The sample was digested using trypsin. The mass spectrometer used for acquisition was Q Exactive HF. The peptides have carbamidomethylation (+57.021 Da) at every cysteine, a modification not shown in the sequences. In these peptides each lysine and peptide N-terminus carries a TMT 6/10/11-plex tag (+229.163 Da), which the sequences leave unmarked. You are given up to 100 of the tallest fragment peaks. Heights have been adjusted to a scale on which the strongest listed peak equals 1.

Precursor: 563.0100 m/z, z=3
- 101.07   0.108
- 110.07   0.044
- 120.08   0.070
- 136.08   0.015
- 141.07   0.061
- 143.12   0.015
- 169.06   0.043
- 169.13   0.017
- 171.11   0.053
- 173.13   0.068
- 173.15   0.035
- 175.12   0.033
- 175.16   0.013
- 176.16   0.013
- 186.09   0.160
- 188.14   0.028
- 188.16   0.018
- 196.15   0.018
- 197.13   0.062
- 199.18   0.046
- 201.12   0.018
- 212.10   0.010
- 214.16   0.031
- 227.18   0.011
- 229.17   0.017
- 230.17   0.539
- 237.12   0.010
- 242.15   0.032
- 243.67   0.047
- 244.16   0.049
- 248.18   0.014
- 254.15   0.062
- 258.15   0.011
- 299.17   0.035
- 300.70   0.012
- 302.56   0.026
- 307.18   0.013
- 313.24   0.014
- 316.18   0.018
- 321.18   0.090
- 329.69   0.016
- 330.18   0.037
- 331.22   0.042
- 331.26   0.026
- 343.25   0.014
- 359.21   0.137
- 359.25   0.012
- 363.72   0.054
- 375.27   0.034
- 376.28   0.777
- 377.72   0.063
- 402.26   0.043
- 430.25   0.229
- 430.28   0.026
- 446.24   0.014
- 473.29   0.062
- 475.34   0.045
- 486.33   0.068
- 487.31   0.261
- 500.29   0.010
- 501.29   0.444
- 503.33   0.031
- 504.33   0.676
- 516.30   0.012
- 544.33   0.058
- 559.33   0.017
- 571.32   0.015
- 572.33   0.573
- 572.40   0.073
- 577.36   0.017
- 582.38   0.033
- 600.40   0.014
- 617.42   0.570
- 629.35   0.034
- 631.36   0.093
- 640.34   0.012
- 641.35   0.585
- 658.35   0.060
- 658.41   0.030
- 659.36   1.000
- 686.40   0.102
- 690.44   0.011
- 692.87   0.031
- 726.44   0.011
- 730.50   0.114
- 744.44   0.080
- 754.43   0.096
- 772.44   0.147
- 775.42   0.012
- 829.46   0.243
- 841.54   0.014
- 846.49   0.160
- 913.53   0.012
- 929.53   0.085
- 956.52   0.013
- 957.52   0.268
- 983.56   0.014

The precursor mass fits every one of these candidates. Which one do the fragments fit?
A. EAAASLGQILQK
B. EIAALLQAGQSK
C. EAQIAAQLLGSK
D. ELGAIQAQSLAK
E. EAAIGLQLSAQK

A, i.e. EAAASLGQILQK. Matches (b and y ions) = 12 for A, 2 for B, 4 for C, 3 for D and 5 for E.

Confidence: 0.99
Matched peaks: 376.28: y1, 504.33: y2, 617.42: y3, 730.50: y4, 359.21: b1, 430.25: b2, 501.29: b3, 572.33: b4, 659.36: b5, 772.44: b6, 829.46: b7, 957.52: b8, 359.25: y1-NH3, 487.31: y2-NH3, 244.16: y2-NH3++, 600.40: y3-NH3, 300.70: y3-NH3++, 841.54: y5-NH3, 641.35: b5-H2O, 754.43: b6-H2O, 331.22: a1, 402.26: a2, 473.29: a3, 544.33: a4, 631.36: a5, 744.44: a6, 929.53: a8, 143.12: internal-LG-CO, 171.11: internal-LG, 173.13: internal-SL-CO, 186.09: internal-GQ, 199.18: internal-IL-CO, 201.12: internal-SL, 214.16: internal-QI-CO, 227.18: internal-IL, 242.15: internal-QI, 258.15: internal-SLG, 299.17: internal-LGQ, 101.07: imm(Q), 230.17: intact tag